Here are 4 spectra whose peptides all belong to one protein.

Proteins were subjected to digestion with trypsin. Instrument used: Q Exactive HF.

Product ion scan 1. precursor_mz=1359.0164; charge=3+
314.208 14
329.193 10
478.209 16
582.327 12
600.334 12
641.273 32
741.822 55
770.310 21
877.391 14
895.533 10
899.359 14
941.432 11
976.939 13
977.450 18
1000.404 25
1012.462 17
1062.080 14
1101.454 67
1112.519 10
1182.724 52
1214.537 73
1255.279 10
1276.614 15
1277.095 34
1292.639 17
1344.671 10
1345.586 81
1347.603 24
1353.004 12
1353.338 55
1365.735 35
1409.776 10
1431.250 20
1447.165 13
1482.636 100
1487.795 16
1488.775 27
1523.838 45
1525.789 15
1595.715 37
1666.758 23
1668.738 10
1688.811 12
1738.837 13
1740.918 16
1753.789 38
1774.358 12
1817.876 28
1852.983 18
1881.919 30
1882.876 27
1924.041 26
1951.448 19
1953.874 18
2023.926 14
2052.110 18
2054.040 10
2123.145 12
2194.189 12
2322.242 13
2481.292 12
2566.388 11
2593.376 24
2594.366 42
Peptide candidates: {"SIIQSAVTLLRPEDSELAQAAQSAIHMLTTEEYGMDR": 0.99}
Annotation: 314.208 [b3] | 478.209 [y4] | 582.327 [b6-H2O] | 600.334 [b6] | 641.273 [y5] | 741.822 [y12²⁺] | 770.310 [y6] | 877.391 [y15²⁺] | 895.533 [b9-H2O] | 899.359 [y7] | 941.432 [y16²⁺] | 976.939 [y17²⁺] | 1000.404 [y8] | 1012.462 [y18²⁺] | 1062.080 [b20²⁺] | 1101.454 [y9] | 1182.724 [b11] | 1214.537 [y10] | 1276.614 [y23²⁺] | 1345.586 [y11] | 1353.004 [precursor-H2O³⁺] | 1353.338 [precursor-NH3³⁺] | 1365.735 [b26²⁺] | 1431.250 [b27²⁺] | 1447.165 [y26²⁺] | 1482.636 [y12] | 1487.795 [b28²⁺] | 1523.838 [b14] | 1595.715 [y13] | 1666.758 [y14] | 1688.811 [y30²⁺] | 1753.789 [y15] | 1852.983 [b17] | 1924.041 [b18] | 2023.926 [y18] | 2052.110 [b19] | 2123.145 [b20] | 2194.189 [b21] | 2322.242 [b22] | 2593.376 [b25] | 2594.366 [b25 isotope]

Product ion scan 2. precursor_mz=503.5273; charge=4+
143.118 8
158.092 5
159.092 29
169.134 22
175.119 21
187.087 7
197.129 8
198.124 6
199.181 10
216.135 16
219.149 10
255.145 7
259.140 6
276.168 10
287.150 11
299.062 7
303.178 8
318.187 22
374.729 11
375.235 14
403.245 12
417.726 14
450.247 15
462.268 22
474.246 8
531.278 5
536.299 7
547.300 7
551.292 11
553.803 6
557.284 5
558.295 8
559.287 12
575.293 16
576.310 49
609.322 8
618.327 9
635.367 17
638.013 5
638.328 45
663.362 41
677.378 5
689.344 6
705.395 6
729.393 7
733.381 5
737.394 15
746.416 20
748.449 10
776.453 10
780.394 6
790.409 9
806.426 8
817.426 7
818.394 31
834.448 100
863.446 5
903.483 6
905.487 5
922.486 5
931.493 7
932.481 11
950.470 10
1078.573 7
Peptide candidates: {"VFRPYLEGSKPVSTFQR": 0.99}
Annotation: 158.092 [y1-NH3] | 169.134 [internal PV-CO] | 175.119 [y1] | 197.129 [internal PV] | 198.124 [internal SK-H2O] | 216.135 [internal SK] | 219.149 [a2] | 303.178 [y2] | 403.245 [b3] | 417.726 [y7²⁺] | 450.247 [y3] | 551.292 [y4] | 553.803 [y10²⁺] | 609.322 [y11-H2O²⁺] | 618.327 [y11²⁺] | 635.367 [a5] | 638.013 [y16³⁺] | 638.328 [y5] | 663.362 [b5] | 737.394 [y6] | 748.449 [a6] | 776.453 [b6] | 817.426 [y7-NH3] | 834.448 [y7] | 905.487 [b7]

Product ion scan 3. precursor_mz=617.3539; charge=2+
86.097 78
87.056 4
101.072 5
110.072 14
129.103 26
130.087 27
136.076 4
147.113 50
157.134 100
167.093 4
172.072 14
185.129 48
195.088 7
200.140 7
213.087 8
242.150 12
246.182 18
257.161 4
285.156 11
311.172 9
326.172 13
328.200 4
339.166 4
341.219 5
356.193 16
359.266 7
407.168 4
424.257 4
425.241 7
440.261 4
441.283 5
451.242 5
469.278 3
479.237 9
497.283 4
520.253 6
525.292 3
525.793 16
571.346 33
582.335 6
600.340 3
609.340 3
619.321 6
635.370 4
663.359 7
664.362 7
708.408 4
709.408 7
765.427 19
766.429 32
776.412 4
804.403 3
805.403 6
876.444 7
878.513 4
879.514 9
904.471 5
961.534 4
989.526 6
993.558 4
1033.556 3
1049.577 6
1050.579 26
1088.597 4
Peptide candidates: {"ALGNIGHPDIVK": 0.99}
Annotation: 86.097 [imm. L/I] | 87.056 [imm. N] | 110.072 [imm. H] | 129.103 [y1-H2O] | 130.087 [y1-NH3] | 147.113 [y1] | 157.134 [a2] | 167.093 [internal GH-CO] | 172.072 [internal GN] | 185.129 [b2] | 195.088 [internal GH] | 213.087 [internal PD] | 242.150 [b3] | 246.182 [y2] | 285.156 [internal LGN] | 326.172 [internal PDI] | 328.200 [a4] | 339.166 [b4-NH3] | 356.193 [b4] | 359.266 [y3] | 407.168 [internal GHPD] | 425.241 [internal PDIV] | 441.283 [a5] | 469.278 [b5] | 525.292 [y10²⁺] | 571.346 [y5] | 663.359 [b7] | 708.408 [y6] | 765.427 [y7] | 878.513 [y8] | 1049.577 [y10]

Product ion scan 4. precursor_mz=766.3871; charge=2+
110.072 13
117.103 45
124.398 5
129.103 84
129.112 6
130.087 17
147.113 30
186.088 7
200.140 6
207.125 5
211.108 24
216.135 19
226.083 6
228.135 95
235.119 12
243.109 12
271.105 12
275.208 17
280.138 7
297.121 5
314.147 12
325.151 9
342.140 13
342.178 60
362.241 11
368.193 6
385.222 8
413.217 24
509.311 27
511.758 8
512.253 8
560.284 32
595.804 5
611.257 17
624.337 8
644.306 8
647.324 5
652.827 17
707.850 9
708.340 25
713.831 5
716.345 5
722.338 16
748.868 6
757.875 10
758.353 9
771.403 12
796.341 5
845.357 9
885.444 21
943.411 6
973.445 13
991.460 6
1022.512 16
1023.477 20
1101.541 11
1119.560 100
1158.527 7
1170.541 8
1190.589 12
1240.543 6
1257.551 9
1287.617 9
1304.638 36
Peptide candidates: {"VQNAPHNFDFSKK": 0.99}
Annotation: 110.072 [imm. H] | 129.103 [y1-H2O] | 130.087 [y1-NH3] | 147.113 [y1] | 186.088 [internal NA] | 200.140 [a2] | 207.125 [internal PH-CO] | 211.108 [b2-NH3] | 216.135 [internal SK] | 228.135 [b2] | 235.119 [internal PH] | 243.109 [internal QN] | 275.208 [y2] | 314.147 [internal QNA] | 325.151 [b3-NH3] | 342.178 [b3] | 362.241 [y3] | 385.222 [a4] | 413.217 [b4] | 509.311 [y4] | 511.758 [y8²⁺] | 560.284 [y9²⁺] | 595.804 [y10²⁺] | 611.257 [internal PHNFD] | 624.337 [y5] | 644.306 [y11-NH3²⁺] | 647.324 [b6] | 652.827 [y11²⁺] | 707.850 [y12-H2O²⁺] | 708.340 [y12-NH3²⁺] | 757.875 [precursor-NH3²⁺] | 771.403 [y6] | 885.444 [y7] | 1022.512 [y8] | 1023.477 [b9] | 1101.541 [y9-H2O] | 1119.560 [y9] | 1170.541 [b10] | 1190.589 [y10] | 1240.543 [b11-NH3] | 1257.551 [b11] | 1287.617 [y11-NH3] | 1304.638 [y11]

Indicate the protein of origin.
Vitellogenin A (VgA, A0A1L5LBJ0, Locusta migratoria).

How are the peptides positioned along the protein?
ALGNIGHPDIVK (132-143), VFRPYLEGSKPVSTFQR (144-160), SIIQSAVTLLRPEDSELAQAAQSAIHMLTTEEYGMDR (234-270), VQNAPHNFDFSKK (1316-1328).

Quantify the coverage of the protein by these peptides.
The protein has 1346 residues and they cover 79 of them (6%).